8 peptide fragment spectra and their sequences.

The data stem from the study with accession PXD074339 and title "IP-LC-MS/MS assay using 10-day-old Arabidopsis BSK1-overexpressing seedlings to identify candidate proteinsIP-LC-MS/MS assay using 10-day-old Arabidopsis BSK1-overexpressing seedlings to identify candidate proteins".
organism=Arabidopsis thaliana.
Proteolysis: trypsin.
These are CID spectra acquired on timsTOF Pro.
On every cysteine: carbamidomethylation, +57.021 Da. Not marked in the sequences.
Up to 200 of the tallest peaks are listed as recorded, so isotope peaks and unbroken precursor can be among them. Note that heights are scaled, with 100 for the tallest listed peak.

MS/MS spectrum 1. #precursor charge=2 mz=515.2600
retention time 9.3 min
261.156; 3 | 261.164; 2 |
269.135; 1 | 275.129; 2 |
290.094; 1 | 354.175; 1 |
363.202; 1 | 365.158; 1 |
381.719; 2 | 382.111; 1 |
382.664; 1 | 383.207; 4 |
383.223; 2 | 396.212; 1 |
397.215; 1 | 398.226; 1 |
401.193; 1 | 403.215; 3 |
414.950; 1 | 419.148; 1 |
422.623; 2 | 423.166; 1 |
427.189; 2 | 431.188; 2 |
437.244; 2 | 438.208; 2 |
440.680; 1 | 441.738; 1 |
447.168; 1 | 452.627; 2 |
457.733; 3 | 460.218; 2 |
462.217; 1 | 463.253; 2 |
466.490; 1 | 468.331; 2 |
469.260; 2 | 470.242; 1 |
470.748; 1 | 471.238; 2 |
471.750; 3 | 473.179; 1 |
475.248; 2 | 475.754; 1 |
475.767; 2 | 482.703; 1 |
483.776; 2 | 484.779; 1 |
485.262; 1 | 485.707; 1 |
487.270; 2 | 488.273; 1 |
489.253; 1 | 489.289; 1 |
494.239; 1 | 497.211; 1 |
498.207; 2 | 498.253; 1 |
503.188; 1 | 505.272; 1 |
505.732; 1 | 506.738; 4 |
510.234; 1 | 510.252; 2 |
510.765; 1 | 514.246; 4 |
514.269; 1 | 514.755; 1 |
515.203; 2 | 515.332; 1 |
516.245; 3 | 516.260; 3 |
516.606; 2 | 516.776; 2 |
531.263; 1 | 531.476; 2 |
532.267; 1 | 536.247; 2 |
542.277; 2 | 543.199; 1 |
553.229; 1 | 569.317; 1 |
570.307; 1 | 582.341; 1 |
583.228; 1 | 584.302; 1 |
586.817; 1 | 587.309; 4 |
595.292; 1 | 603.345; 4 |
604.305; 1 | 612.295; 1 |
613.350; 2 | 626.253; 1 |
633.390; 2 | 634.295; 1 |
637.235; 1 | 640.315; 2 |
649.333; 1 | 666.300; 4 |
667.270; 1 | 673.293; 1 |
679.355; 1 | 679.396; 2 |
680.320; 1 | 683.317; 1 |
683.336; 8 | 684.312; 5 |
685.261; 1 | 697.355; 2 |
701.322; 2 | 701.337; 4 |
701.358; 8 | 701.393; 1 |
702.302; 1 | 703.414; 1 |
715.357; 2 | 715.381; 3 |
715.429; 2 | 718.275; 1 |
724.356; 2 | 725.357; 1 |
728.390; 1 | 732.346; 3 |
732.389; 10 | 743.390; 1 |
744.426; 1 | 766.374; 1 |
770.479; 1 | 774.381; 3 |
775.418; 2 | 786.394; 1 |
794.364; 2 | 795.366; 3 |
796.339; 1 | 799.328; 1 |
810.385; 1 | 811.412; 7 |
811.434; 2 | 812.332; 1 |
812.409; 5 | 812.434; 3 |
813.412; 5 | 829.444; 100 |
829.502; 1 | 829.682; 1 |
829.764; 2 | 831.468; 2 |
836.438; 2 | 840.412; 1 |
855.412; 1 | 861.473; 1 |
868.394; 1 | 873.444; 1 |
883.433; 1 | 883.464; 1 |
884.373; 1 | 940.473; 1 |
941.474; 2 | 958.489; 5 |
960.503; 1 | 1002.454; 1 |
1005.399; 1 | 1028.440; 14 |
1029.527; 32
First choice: AEPERWNK - confident, 99%
Theoretical neutral mass: 1028.5039 Da | Observed mass: 1028.505 Da | Residues the ladder does not order: R5-K8
What each peak is: y4 = 603.345 | y5 = 732.389 | y6 = 829.444 | y7 = 958.489 | b4 = 427.189 | y5-NH3 = 715.357 | y6-H2O = 811.434 | y7-H2O = 940.473 | y7-NH3^2+ = 471.238 | p = 1029.527 | internal PER = 383.207 | internal PERWN = 683.336

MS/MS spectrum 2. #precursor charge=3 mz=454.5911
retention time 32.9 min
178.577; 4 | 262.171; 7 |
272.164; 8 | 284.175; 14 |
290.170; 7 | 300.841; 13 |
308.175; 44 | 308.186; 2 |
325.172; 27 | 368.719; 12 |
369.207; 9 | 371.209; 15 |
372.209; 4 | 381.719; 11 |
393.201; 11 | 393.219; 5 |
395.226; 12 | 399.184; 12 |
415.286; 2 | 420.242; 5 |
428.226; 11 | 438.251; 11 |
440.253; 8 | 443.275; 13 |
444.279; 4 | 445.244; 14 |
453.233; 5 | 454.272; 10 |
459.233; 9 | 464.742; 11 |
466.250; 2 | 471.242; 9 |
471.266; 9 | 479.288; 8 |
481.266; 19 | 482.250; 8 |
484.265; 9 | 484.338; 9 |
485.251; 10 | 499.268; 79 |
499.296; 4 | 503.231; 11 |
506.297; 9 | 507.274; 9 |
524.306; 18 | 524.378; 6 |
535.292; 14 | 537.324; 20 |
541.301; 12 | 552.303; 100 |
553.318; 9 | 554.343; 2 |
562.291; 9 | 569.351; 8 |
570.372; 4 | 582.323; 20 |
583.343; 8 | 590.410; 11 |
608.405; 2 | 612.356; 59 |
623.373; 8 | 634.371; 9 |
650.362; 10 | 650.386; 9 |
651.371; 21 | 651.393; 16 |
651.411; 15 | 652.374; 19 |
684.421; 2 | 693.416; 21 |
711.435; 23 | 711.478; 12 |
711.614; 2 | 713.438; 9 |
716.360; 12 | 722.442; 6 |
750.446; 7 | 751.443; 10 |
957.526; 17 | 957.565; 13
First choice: HAVPFVVLAGSHK - confident, 99%
Theoretical neutral mass: 1360.7616 Da | Observed mass: 1360.751 Da | Residues the ladder does not order: H1-V3, H12-K13
What each peak is: y2 = 284.175 | y3 = 371.209 | y4 = 428.226 | y5 = 499.268 | y6 = 612.356 | y7 = 711.435 | y9 = 957.565 | y9^2+ = 479.288 | b3 = 308.175 | b5 = 552.303 | b6 = 651.371 | b7 = 750.446 | y5-H2O = 481.266 | y5-NH3 = 482.250 | y7-H2O = 693.416 | b3-H2O = 290.170 | a5 = 524.306 | a6 = 623.373 | a7 = 722.442 | y3 iso1 = 372.209

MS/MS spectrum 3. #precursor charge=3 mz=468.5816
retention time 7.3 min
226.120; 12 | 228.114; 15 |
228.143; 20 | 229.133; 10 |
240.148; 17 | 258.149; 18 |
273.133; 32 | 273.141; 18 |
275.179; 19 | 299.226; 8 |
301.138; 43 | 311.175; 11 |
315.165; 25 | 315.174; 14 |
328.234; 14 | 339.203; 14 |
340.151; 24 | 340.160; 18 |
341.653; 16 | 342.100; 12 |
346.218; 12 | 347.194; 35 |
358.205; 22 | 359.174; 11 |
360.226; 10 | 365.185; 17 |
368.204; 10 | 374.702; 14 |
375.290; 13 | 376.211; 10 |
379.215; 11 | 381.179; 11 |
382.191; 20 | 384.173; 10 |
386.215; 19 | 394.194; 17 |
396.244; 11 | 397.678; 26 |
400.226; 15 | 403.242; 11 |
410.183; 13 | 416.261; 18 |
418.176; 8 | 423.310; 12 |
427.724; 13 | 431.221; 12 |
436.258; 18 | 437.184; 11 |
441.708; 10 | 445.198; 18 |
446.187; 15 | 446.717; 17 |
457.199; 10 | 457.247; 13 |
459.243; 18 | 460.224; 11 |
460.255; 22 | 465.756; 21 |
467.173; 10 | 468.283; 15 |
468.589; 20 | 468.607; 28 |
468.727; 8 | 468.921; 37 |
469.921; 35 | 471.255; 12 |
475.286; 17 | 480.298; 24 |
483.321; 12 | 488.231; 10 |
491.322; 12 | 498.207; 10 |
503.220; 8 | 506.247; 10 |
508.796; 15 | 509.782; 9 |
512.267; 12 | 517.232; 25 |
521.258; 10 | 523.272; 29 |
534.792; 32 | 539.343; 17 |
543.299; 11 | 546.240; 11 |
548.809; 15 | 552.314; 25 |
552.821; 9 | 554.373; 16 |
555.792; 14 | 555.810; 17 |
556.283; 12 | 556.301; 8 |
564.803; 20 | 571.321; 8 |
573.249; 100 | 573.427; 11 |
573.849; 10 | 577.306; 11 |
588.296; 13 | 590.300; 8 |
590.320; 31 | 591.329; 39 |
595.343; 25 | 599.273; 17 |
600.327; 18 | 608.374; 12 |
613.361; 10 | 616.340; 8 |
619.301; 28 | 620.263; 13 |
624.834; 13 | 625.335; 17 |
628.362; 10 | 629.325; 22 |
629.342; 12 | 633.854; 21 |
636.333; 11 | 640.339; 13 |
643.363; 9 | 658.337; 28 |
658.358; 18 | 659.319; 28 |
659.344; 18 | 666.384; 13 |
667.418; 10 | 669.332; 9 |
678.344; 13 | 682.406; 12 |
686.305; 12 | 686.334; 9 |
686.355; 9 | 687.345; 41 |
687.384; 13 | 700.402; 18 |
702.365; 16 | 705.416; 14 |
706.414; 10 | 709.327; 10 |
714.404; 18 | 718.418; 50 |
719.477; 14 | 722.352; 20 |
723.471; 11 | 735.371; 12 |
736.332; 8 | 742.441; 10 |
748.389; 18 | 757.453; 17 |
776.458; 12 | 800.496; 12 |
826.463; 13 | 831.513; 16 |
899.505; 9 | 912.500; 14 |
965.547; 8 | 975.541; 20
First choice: HYSGAGLKDKAEK - confident, 99%
Theoretical neutral mass: 1402.7205 Da | Observed mass: 1402.723 Da | Residues the ladder does not order: H1-Y2, G4-G6, D9-K10
What each peak is: y3 = 347.194 | y5 = 590.320 | y6 = 718.418 | y10^2+ = 508.796 | y11^2+ = 552.314 | b6 = 573.249 | b7 = 686.334 | b11^2+ = 564.803 | b12^2+ = 629.325 | y2-H2O = 258.149 | y6-H2O = 700.402 | y8-NH3^2+ = 436.258 | y12-H2O^2+ = 624.834 | y12-NH3^2+ = 625.335 | b11-H2O^2+ = 555.792 | b11-NH3^2+ = 556.283 | a2 = 273.141 | a7 = 658.337 | p^3+ = 468.589 | a7 iso1 = 659.344

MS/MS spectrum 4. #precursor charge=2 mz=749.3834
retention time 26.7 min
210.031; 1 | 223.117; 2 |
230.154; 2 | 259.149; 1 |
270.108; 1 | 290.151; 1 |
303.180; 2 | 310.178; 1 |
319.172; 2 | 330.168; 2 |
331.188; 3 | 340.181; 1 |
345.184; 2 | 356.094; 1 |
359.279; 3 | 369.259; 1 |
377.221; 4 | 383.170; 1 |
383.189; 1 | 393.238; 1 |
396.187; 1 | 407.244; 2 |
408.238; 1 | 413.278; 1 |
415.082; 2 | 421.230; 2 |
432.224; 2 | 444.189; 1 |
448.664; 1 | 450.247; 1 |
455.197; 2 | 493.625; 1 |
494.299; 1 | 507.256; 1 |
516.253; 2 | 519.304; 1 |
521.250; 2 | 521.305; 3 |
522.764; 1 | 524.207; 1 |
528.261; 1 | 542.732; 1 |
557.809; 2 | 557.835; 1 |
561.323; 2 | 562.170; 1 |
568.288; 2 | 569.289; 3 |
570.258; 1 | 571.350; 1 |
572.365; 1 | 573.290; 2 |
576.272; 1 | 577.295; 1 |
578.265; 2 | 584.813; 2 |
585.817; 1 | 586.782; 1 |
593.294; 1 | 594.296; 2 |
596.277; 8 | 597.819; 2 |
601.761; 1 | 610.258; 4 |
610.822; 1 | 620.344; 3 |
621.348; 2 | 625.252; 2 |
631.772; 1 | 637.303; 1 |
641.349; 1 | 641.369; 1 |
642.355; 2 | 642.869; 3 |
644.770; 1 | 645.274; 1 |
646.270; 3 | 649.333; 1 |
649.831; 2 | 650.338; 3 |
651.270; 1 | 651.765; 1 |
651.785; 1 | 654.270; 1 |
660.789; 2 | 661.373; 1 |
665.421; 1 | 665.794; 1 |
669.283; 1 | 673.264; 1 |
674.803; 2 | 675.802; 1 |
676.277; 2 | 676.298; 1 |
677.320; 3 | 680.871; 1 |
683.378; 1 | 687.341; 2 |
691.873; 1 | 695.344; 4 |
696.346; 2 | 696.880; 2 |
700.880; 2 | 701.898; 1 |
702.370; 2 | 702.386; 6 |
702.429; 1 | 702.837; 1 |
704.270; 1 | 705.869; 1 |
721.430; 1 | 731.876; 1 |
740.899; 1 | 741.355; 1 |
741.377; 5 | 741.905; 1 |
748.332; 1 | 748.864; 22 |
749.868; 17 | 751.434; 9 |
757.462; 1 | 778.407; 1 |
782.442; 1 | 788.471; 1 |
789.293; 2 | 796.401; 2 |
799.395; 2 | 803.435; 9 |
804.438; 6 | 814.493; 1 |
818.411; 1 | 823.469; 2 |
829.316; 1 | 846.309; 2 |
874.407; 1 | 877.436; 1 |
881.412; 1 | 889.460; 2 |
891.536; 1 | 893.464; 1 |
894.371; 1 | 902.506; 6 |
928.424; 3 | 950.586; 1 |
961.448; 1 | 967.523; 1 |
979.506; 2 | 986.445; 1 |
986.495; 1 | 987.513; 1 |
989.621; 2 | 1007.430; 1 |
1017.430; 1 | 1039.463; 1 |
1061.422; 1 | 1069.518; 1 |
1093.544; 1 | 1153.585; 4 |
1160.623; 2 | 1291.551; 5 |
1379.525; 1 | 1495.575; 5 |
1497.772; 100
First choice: SLEEHVTPSITER - fairly confident, 90%
Theoretical neutral mass: 1496.7471 Da | Observed mass: 1496.752 Da | Residues the ladder does not order: E4-H5, P8-R13
What each peak is: y6 = 702.386 | y7 = 803.435 | y8 = 902.506 | y10^2+ = 584.813 | y11^2+ = 649.333 | y12^2+ = 705.869 | b3 = 330.168 | b5 = 596.277 | b6 = 695.344 | b5-H2O = 578.265 | p = 1497.772 | b6 iso1 = 696.346 | y7 iso1 = 804.438

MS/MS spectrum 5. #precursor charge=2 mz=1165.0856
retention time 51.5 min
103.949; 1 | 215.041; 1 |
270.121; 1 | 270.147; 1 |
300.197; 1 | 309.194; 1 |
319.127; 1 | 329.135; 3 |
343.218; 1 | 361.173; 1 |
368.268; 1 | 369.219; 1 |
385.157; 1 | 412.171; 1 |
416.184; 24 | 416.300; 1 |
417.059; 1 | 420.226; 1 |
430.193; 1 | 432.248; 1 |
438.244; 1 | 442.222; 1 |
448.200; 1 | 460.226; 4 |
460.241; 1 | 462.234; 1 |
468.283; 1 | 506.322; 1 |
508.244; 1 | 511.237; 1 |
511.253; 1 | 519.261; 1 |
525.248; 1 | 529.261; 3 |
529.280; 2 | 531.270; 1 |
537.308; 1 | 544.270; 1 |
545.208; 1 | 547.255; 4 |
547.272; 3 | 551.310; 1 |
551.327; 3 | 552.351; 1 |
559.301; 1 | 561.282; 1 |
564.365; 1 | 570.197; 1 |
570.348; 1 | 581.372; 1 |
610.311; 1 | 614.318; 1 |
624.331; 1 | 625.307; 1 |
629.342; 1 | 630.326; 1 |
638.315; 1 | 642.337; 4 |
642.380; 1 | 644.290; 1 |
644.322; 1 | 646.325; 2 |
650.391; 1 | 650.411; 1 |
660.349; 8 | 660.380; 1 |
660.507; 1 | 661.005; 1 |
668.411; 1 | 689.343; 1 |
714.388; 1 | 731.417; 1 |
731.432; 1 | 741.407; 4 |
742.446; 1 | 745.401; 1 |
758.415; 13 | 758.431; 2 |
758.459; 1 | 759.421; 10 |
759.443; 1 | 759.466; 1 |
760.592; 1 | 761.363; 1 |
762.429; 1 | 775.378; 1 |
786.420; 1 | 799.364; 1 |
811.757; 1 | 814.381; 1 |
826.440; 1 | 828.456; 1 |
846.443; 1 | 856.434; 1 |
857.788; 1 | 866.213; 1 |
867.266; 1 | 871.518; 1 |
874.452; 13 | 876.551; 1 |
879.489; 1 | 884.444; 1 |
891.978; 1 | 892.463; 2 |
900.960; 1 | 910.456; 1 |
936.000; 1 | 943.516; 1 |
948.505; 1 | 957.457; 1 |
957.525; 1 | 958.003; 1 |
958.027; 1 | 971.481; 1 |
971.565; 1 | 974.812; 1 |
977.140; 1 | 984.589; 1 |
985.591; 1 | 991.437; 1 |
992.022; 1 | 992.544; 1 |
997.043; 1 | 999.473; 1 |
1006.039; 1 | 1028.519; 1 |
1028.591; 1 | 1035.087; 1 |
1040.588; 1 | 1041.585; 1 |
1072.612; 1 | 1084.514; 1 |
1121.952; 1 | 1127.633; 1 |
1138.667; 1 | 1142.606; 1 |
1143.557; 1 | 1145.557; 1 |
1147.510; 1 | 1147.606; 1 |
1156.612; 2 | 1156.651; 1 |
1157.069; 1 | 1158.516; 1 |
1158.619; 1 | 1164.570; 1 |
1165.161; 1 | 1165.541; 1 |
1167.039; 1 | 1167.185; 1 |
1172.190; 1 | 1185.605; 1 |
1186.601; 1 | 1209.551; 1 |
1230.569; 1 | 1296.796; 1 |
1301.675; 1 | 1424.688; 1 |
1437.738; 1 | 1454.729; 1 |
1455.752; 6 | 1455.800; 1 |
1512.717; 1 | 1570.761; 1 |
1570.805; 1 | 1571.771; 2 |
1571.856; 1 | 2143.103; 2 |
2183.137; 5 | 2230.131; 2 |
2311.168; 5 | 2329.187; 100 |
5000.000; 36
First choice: VSCLSIVDPGDSDIIKTLPGDQ - fairly confident, 90%
Theoretical neutral mass: 2328.1519 Da | Protein: Large ribosomal subunit protein eL30x (RPL30C, Q9LSA3) | Observed mass: 2328.157 Da | Residues the ladder does not order: G20-D21
What each peak is: y3 = 319.127 | y4 = 416.184 | y5 = 529.261 | y6 = 630.326 | y7 = 758.415 | y9 = 984.589 | y12 = 1301.675 | y14 = 1455.752 | y15 = 1570.761 | y17^2+ = 891.978 | y19^2+ = 992.022 | y20 = 2143.103 | y21 = 2230.131 | b4 = 460.226 | b5 = 547.255 | b6 = 660.349 | b8 = 874.452 | b9 = 971.481 | b10 = 1028.519 | b11 = 1143.557 | b12 = 1230.569 | b15 = 1571.771 | b17^2+ = 900.960 | b18^2+ = 957.525 | b19^2+ = 1006.039 | b21 = 2183.137 | y5-H2O = 511.253 | y14-H2O = 1437.738 | b3-H2O = 329.135 | b4-H2O = 442.222 | b6-H2O = 642.337 | b7-H2O = 741.407 | b8-H2O = 856.434 | b17-NH3^2+ = 892.463 | b18-H2O^2+ = 948.505 | b19-H2O^2+ = 997.043 | a8 = 846.443 | p = 2329.187 | internal SIV = 300.197 | internal TLPG = 369.219 | y7 iso1 = 759.421 | b18^2+ iso1 = 958.027

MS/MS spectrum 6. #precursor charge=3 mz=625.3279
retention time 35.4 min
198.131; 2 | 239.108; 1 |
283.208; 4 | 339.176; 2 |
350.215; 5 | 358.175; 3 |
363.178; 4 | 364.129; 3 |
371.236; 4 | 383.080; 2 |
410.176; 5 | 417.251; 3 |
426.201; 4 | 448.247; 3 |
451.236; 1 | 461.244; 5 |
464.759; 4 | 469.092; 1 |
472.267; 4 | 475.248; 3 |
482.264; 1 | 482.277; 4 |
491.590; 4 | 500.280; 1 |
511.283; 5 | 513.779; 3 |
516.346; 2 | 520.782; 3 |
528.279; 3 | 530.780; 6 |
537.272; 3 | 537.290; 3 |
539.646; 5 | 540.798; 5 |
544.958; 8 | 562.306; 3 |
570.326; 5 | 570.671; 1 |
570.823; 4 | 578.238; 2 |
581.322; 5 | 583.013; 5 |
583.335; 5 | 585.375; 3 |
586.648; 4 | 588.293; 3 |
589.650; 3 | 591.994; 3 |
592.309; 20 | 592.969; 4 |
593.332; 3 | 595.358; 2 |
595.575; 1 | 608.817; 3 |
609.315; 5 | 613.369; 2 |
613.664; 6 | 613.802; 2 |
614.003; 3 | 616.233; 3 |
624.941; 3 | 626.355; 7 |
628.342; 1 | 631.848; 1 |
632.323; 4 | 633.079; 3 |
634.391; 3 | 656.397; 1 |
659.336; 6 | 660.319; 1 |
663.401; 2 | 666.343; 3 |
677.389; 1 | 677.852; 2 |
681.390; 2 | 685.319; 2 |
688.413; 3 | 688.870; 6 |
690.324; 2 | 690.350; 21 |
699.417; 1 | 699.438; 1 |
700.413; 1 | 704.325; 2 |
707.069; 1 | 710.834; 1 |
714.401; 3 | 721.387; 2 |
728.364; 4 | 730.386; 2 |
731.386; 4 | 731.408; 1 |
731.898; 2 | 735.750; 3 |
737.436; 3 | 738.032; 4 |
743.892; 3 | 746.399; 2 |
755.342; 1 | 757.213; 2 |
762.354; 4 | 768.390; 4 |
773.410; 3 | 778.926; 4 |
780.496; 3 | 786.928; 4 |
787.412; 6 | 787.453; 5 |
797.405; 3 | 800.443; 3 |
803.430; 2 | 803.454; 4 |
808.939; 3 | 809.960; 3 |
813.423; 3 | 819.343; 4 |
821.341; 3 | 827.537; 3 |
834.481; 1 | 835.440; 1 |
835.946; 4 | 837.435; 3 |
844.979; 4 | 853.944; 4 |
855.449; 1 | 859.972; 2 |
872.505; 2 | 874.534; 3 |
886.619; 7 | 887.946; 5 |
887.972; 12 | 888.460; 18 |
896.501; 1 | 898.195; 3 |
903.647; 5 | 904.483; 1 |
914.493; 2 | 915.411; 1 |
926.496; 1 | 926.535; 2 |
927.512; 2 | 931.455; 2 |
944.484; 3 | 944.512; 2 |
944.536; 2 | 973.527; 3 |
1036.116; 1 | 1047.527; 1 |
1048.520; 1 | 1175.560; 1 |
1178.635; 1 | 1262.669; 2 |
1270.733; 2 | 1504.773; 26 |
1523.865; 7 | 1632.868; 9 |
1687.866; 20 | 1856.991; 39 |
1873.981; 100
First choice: VSDIKRPEDFVHEFR - fairly confident, 90%
Theoretical neutral mass: 1872.9482 Da | Observed mass: 1872.962 Da | Residues the ladder does not order: P7-D9, F10-V11, E13-R15
What each peak is: y3 = 451.236 | y4 = 588.293 | y9 = 1175.560 | y10^2+ = 666.343 | y11^2+ = 730.386 | y12^2+ = 786.928 | y13 = 1687.866 | y14^2+ = 887.946 | y14^3+ = 592.309 | b6 = 699.417 | b6^2+ = 350.215 | b9^2+ = 520.782 | y7-H2O = 931.455 | y11-H2O^2+ = 721.387 | y13-H2O^2+ = 835.440 | b13-NH3^2+ = 768.390 | p = 1873.981

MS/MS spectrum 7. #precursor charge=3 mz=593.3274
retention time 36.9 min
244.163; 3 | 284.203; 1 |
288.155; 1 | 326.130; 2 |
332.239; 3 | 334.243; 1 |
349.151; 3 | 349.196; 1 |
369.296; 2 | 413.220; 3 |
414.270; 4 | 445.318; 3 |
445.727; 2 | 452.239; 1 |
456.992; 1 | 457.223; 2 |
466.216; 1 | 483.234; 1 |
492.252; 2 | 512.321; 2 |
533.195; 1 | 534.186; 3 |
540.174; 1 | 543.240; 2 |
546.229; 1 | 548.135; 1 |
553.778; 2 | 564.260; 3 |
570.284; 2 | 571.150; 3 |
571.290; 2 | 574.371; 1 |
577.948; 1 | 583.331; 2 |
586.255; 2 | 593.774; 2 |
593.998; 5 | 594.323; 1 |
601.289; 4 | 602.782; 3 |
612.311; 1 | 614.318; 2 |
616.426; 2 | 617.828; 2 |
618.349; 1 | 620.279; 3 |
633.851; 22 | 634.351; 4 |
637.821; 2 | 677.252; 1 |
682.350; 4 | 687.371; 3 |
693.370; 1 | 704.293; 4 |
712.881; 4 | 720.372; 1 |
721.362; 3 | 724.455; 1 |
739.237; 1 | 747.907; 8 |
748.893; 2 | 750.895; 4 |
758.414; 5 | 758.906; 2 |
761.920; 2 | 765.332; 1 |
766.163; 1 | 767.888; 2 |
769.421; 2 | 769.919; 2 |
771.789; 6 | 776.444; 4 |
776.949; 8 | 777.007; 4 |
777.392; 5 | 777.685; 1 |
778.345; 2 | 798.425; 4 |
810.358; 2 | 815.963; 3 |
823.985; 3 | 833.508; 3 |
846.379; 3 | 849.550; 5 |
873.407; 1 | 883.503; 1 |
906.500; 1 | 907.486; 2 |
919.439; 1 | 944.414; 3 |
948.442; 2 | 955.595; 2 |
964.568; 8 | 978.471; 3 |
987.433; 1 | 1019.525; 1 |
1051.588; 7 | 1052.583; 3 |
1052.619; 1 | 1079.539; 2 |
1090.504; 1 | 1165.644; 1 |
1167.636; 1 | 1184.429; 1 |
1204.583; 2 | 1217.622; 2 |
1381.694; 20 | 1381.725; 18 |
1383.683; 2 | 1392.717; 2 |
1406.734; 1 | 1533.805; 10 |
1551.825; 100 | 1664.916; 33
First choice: IIGIDTNSDKFELGKK - fairly confident, 90%
Theoretical neutral mass: 1776.9622 Da | Observed mass: 1776.960 Da | Residues the ladder does not order: D9-F11, G14-K16
What each peak is: y3 = 332.239 | y4 = 445.318 | y5 = 574.371 | y8 = 964.568 | y9 = 1051.588 | y10 = 1165.644 | y10^2+ = 583.331 | y11^2+ = 633.851 | y12 = 1381.694 | y13^2+ = 747.907 | y14 = 1551.825 | y15 = 1664.916 | b3 = 284.203 | b5 = 512.321 | y12-H2O^2+ = 682.350 | y14-H2O = 1533.805 | y14-NH3^2+ = 767.888 | y11^2+ iso1 = 634.351 | y9 iso1 = 1052.583

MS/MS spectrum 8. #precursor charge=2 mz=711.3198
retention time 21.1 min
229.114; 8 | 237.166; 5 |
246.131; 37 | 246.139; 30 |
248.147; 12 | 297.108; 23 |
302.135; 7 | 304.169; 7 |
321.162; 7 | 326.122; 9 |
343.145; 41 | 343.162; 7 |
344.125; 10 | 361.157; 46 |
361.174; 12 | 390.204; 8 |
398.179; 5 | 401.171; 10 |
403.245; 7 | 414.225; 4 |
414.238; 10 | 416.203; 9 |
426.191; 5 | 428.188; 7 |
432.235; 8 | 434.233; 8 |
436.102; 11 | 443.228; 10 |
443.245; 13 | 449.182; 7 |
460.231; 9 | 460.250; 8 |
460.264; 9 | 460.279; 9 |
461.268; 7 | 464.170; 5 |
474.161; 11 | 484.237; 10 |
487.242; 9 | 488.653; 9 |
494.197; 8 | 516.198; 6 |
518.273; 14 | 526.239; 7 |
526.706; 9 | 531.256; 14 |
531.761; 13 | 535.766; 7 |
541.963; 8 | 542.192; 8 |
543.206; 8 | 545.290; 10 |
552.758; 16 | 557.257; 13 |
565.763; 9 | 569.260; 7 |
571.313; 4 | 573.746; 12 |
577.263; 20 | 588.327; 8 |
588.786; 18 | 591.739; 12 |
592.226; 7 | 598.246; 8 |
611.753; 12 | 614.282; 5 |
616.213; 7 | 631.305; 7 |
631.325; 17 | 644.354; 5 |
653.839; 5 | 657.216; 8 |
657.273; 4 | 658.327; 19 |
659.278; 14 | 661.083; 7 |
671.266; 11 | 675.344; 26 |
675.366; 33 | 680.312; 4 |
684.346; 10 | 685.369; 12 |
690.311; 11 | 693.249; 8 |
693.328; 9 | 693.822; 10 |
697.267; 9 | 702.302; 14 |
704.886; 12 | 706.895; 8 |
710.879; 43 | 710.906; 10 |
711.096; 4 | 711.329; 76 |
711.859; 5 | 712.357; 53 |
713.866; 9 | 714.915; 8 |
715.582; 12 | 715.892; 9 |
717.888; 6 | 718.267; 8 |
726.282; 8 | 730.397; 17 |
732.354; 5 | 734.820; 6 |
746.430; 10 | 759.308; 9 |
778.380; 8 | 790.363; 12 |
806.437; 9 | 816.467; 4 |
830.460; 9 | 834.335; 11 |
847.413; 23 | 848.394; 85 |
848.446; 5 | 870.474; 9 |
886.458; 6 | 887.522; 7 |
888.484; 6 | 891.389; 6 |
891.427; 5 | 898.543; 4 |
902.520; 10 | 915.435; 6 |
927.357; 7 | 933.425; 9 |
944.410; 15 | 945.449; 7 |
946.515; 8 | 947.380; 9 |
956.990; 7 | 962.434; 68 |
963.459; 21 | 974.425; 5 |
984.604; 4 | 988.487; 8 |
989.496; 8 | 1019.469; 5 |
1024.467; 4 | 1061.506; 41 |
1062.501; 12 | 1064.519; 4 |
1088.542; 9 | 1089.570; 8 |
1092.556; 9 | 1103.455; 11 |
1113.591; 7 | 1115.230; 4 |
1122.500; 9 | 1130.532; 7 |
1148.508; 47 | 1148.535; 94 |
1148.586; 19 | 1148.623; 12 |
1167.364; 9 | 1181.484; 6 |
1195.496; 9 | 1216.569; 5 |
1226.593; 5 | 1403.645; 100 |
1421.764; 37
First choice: CLSVDGDSQGVER - confident, 99%
Theoretical neutral mass: 1420.6253 Da | Observed mass: 1420.625 Da | Residues the ladder does not order: G10-V11, E12-R13
What each peak is: y2 = 304.169 | y4 = 460.250 | y6 = 675.344 | y7 = 790.363 | y8 = 847.413 | y9 = 962.434 | y10 = 1061.506 | y10^2+ = 531.256 | y11 = 1148.508 | y12^2+ = 631.305 | b3 = 361.157 | b4 = 460.231 | b8 = 834.335 | y4-NH3 = 443.228 | y6-NH3 = 658.327 | y9-H2O = 944.410 | y11-H2O = 1130.532 | y11-H2O^2+ = 565.763 | b3-H2O = 343.145 | a2 = 246.131 | p-H2O^2+ = 702.302 | p^2+ = 711.329 | internal SVD = 302.135 | y10^2+ iso1 = 531.761 | y10 iso1 = 1062.501